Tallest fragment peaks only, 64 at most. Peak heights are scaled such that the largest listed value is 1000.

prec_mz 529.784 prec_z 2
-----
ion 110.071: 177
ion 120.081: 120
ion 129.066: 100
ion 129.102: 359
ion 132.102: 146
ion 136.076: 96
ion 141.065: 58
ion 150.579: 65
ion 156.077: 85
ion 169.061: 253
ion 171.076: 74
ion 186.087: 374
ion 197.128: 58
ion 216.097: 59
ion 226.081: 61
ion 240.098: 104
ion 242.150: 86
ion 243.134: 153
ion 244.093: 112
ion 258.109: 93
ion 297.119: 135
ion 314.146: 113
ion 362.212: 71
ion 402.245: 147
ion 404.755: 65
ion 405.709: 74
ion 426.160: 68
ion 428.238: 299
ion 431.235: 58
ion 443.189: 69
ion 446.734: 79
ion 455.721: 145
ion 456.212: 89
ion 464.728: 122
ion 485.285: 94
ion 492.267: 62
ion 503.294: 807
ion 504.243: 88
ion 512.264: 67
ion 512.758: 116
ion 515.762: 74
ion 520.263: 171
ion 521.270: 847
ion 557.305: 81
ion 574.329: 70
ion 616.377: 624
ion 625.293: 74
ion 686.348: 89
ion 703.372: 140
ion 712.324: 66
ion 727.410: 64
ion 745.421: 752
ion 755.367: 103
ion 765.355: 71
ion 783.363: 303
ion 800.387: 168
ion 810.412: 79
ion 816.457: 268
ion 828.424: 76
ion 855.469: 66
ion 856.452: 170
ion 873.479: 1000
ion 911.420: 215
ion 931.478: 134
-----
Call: GQQEITNRL
Probability: 99%
Also possible: none
PTMs: none
Explained intensity: 60%
Backbone bonds with an ion: 6 of 8
Source protein: Interferon-induced GTP-binding protein Mx2 (MX2, P20592)
Protein positions: 329-337
Neutral mass: 1057.553 Da
Order not fixed by the main ion series: G1-Q2, N7-R8
Labelled peaks: 132.102 is y_1; 169.061 is b_2-NH3; 186.087 is b_2; 216.097 is internal TN; 240.098 is internal QE-H2O; 243.134 is internal EI; 258.109 is internal QE; 297.119 is b_3-NH3; 314.146 is b_3; 402.245 is y_3; 426.160 is b_4-NH3; 428.238 is y_7-H2O^2; 443.189 is b_4; 455.721 is b_8-NH3^2; 485.285 is y_4-H2O; 492.267 is y_8-H2O^2; 503.294 is y_4; 521.270 is prec-NH3^2; 616.377 is y_5; 727.410 is y_6-H2O; 745.421 is y_6; 855.469 is y_7-H2O; 856.452 is y_7-NH3; 873.479 is y_7
Likely interfering peptide: QDLERASQL, charge 2, m/z 530.28; its peaks: 244.093 is b_2; 574.329 is y_5; 703.372 is y_6; 800.387 is b_7; 816.457 is y_7; 931.478 is y_8

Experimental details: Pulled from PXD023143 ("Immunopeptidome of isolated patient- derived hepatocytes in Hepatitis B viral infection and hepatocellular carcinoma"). Sample: Homo sapiens. Sample details: extract: HLA-I bound peptides (immunoprecipitation). Data were acquired on peptides that had not been treated with a protease. These are HCD spectra acquired on Orbitrap Fusion Lumos.